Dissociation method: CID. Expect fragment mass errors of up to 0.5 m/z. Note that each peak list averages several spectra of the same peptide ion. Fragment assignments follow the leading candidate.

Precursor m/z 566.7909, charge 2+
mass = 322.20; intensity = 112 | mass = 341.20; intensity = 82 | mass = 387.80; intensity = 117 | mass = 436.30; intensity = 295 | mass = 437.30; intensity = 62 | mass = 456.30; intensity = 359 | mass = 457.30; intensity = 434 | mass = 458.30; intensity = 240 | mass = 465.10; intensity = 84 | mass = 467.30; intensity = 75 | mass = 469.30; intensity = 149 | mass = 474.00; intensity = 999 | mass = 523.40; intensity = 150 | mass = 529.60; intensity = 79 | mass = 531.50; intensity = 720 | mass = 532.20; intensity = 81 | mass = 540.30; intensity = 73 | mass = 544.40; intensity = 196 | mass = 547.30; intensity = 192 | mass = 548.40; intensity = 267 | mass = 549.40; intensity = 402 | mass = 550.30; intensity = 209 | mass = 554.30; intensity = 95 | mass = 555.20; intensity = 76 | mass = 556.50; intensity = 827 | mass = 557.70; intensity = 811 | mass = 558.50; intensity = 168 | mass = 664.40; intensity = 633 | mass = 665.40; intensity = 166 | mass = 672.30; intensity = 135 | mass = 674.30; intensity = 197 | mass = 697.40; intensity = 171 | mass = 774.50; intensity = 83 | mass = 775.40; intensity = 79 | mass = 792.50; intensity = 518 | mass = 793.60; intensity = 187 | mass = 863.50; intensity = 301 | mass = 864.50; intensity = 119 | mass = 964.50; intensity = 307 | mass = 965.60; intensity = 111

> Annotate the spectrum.
322.20 = y2 +FR, 436.30 = y3 +N, 664.40 = y5 +VE, 792.50 = y6 +Q, 863.50 = y7 +A, 964.50 = y8 +T, 531.50 = y9^2 +P, 341.20 = b4, 469.30 = b5 +Q, 697.40 = b7 +VE, 547.30 = y4-18, 387.80 = y6-18^2, 540.30 = a6, 437.30 = y3+i, 665.40 = y5+i, 793.60 = y6+i, 864.50 = y7+i, 965.60 = y8+i

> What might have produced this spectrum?
1. APTAQVENFR (confident, 99%)

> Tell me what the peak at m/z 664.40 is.
The ion y5 gives the peak at m/z 664.40; it corresponds to the last 5 residues (VENFR), charge 1+.